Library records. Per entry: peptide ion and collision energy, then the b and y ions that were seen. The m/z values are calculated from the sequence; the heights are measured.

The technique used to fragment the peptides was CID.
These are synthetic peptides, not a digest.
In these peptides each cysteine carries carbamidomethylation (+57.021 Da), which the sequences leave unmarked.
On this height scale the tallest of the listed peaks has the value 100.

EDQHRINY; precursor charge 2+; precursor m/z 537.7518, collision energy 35
182.08,10 "y1+"
245.08,3 "b2+"
296.12,29 "y2+"
333.65,3 "b5++"
351.69,12 "y5++"
373.14,5 "b3+"
390.19,12 "b6++"
409.21,14 "y3+"
415.72,47 "y6++"
447.21,100 "b7++"
473.23,34 "y7++"
510.19,24 "b4+"
565.31,52 "y4+"
666.30,24 "b5+"
702.37,41 "y5+"
779.38,38 "b6+"
830.43,7 "y6+"
893.42,7 "b7+"

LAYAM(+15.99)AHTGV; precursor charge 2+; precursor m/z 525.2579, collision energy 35
185.13,11 "b2+"
276.16,3 "y3+"
348.19,9 "b3+"
413.21,13 "y4+"
419.23,7 "b4+"
433.20,100 "y8++"
438.21,4 "b8++"
466.72,20 "b9++"
468.72,6 "y9++"
484.25,14 "y5+"
566.26,6 "b5+"
631.29,19 "y6+"
637.30,4 "b6+"
702.32,35 "y7+"
774.36,8 "b7+"
865.39,61 "y8+"
875.41,1 "b8+"
932.43,2 "b9+"
936.42,7 "y9+"

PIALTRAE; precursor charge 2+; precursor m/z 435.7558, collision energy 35
148.06,1 "y1+"
211.14,25 "b2+"
219.10,1 "y2+"
282.18,13 "b3+"
326.71,5 "b6++"
362.23,5 "b7++"
375.20,4 "y3+"
387.23,1 "y7++"
395.27,7 "b4+"
476.25,17 "y4+"
496.31,1 "b5+"
589.33,17 "y5+"
652.41,1 "b6+"
660.37,100 "y6+"
723.45,2 "b7+"
773.45,6 "y7+"

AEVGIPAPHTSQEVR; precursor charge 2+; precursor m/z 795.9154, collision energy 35
274.19,2 "y2+"
300.16,1 "b3+"
357.18,5 "b4+"
470.26,8 "b5+"
477.24,7 "y8++"
561.29,25 "y10++"
618.32,5 "y5+"
638.35,3 "b7+"
646.34,5 "y12++"
695.88,12 "y13++"
719.37,3 "y6+"
872.46,1 "b9+"
953.48,18 "y8+"
973.51,1 "b10+"
1024.52,3 "y9+"
1121.57,100 "y10+"
1291.68,1 "y12+"
1317.64,3 "b13+"
1416.71,2 "b14+"

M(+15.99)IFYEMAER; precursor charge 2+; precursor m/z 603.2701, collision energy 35
175.12,3 "y1+"
261.13,22 "b2+"
304.16,4 "y2+"
318.14,2 "y5++"
375.20,19 "y3+"
399.68,2 "y6++"
408.20,23 "b3+"
473.21,4 "y7++"
506.24,15 "y4+"
529.75,6 "y8++"
571.26,100 "b4+"
635.28,14 "y5+"
700.30,7 "b5+"
798.35,42 "y6+"
831.34,6 "b6+"
902.38,4 "b7+"
945.41,78 "y7+"
1031.42,4 "b8+"
1058.50,6 "y8+"

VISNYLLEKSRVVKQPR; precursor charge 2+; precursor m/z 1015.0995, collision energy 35
400.23,32 "y3+"
528.33,47 "y4+"
549.35,68 "y9++"
574.32,32 "b10++"
577.30,42 "b5+"
613.87,21 "y10++"
627.39,63 "y5+"
652.37,16 "b11++"
670.41,26 "y11++"
690.38,21 "b6+"
701.91,11 "b12++"
726.46,100 "y6+"
751.44,16 "b13++"
803.47,16 "b7+"
808.49,84 "y13++"
815.49,32 "b14++"
865.51,79 "y14++"
879.52,95 "b15++"
882.56,26 "y7+"
909.02,16 "y15++"
928.04,32 "b16++"
932.51,16 "b8+"
965.57,16 "y16++"
969.60,21 "y8+"
1060.60,5 "b9+"
1097.69,68 "y9+"
1147.64,16 "b10+"
1226.73,11 "y10+"
1303.74,32 "b11+"
1339.82,11 "y11+"
1402.81,16 "b12+"
1501.87,26 "b13+"
1615.96,11 "y13+"
1629.97,32 "b14+"
1758.03,21 "b15+"

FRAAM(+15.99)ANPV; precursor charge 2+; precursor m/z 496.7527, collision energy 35
215.14,61 "y2+"
304.18,2 "b2+"
329.18,4 "y3+"
332.67,1 "b6++"
389.69,9 "b7++"
400.22,4 "y4+"
423.22,3 "y8++"
438.21,39 "b8++"
446.25,6 "b4+"
547.25,2 "y5+"
593.29,3 "b5+"
664.32,4 "b6+"
689.33,3 "y7+"
778.37,100 "b7+"
875.42,3 "b8+"

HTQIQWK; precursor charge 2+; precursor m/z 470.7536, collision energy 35
239.11,40 "b2+"
333.19,60 "y2+"
461.25,40 "y3+"
608.32,40 "b5+"
702.39,80 "y5+"
794.39,40 "b6+"
803.44,100 "y6+"

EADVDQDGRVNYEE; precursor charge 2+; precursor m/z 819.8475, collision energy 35
277.10,6 "y2+"
415.18,1 "b4+"
433.70,1 "y7++"
440.17,10 "y3+"
530.21,2 "b5+"
543.25,2 "b10++"
554.21,16 "y4+"
555.25,5 "y9++"
600.27,5 "b11++"
612.76,1 "y10++"
653.28,8 "y5+"
658.27,4 "b6+"
662.29,4 "y11++"
681.80,30 "b12++"
719.81,5 "y12++"
746.32,100 "b13++"
755.33,7 "y13++"
773.29,4 "b7+"
809.38,3 "y6+"
830.32,1 "b8+"
866.40,5 "y7+"
981.43,5 "y8+"
986.42,11 "b9+"
1085.49,46 "b10+"
1109.49,4 "y9+"
1199.53,23 "b11+"
1224.51,8 "y10+"
1323.58,1 "y11+"
1362.59,23 "b12+"

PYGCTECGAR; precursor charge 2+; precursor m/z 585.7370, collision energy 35
261.12,13 "b2+"
303.18,3 "y3+"
318.14,5 "b3+"
427.17,1 "y7++"
463.21,13 "y4+"
478.18,6 "b4+"
537.21,14 "y9++"
592.25,7 "y5+"
693.30,17 "y6+"
708.27,3 "b6+"
853.33,12 "y7+"
868.30,2 "b7+"
910.35,100 "y8+"
996.35,2 "b9+"
1073.41,16 "y9+"

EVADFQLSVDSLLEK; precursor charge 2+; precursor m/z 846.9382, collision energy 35
276.16,5 "y2+"
300.16,3 "b3+"
389.24,9 "y3+"
415.18,5 "b4+"
445.75,2 "y8++"
502.32,8 "y4+"
562.25,10 "b5+"
566.32,3 "y10++"
589.36,16 "y5+"
639.85,7 "y11++"
690.31,23 "b6+"
697.36,11 "y12++"
704.38,38 "y6+"
732.88,38 "y13++"
782.42,24 "y14++"
803.39,75 "b7+"
890.43,100 "b8+"
989.49,17 "b9+"
1003.57,56 "y9+"
1104.52,14 "b10+"
1131.63,33 "y10+"
1191.55,5 "b11+"
1278.69,17 "y11+"
1304.64,4 "b12+"
1393.72,11 "y12+"
1417.72,7 "b13+"
1464.76,8 "y13+"
1546.76,7 "b14+"

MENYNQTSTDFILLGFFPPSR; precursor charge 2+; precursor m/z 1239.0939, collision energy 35
375.13,1 "b3+"
456.26,55 "y4+"
538.20,3 "b4+"
603.32,28 "y5+"
647.37,2 "y11++"
652.24,2 "b5+"
704.88,2 "y12++"
750.39,9 "y6+"
780.30,5 "b6+"
807.41,100 "y7+"
849.45,2 "y15++"
881.35,6 "b7+"
913.48,2 "y16++"
920.50,38 "y8+"
968.38,3 "b8+"
970.50,2 "y17++"
1033.58,60 "y9+"
1052.03,6 "y18++"
1069.43,2 "b9+"
1109.05,8 "y19++"
1146.67,18 "y10+"
1173.57,4 "y20++"
1184.45,10 "b10+"
1293.74,14 "y11+"
1331.52,3 "b11+"
1408.76,16 "y12+"
1444.60,13 "b12+"
1509.81,12 "y13+"
1557.69,11 "b13+"
1596.84,19 "y14+"
1670.77,20 "b14+"
1697.89,17 "y15+"
1727.79,4 "b15+"
1825.95,4 "y16+"
1874.86,8 "b16+"
1939.99,6 "y17+"

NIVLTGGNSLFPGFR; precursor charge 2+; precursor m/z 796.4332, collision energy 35
327.20,6 "b3+"
379.21,2 "y3+"
440.29,5 "b4+"
476.26,100 "y4+"
541.33,6 "b5+"
576.79,1 "y11++"
598.36,3 "b6+"
623.33,49 "y5+"
633.34,3 "y12++"
682.87,25 "y13++"
736.41,5 "y6+"
739.41,2 "y14++"
769.42,12 "b8+"
823.45,5 "y7+"
856.45,4 "b9+"
937.49,6 "y8+"
969.54,20 "b10+"
994.51,7 "y9+"
1051.53,17 "y10+"
1116.60,60 "b11+"
1152.58,15 "y11+"
1265.66,8 "y12+"
1364.73,5 "y13+"
1417.75,3 "b14+"

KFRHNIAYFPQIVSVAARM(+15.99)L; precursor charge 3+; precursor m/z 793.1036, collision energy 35
279.14,2 "y2+"
338.69,8 "y6++"
342.19,2 "b5++"
382.21,1 "y7++"
398.73,2 "b6++"
432.27,2 "b3+"
434.25,4 "b7++"
435.24,6 "y3+"
506.28,18 "y4+"
515.78,24 "b8++"
552.32,2 "y10++"
569.33,10 "b4+"
577.31,30 "y5+"
589.32,89 "b9++"
600.84,57 "y11++"
637.84,8 "b10++"
674.38,18 "y12++"
676.38,23 "y6+"
683.37,6 "b5+"
701.87,45 "b11++"
755.91,18 "y13++"
758.41,100 "b12++"
763.41,59 "y7+"
796.46,2 "b6+"
807.95,59 "b13++"
851.46,29 "b14++"
862.48,60 "y8+"
867.49,8 "b7+"
901.00,44 "b15++"
936.52,37 "b16++"
972.04,18 "b17++"
973.52,9 "y17++"
975.57,22 "y9+"
1030.56,15 "b8+"
1050.09,23 "b18++"
1051.57,11 "y18++"
1103.62,9 "y10+"
1123.60,5 "b19++"
1125.10,17 "y19++"
1177.63,47 "b9+"
1200.68,41 "y11+"
1347.75,7 "y12+"
1510.81,2 "y13+"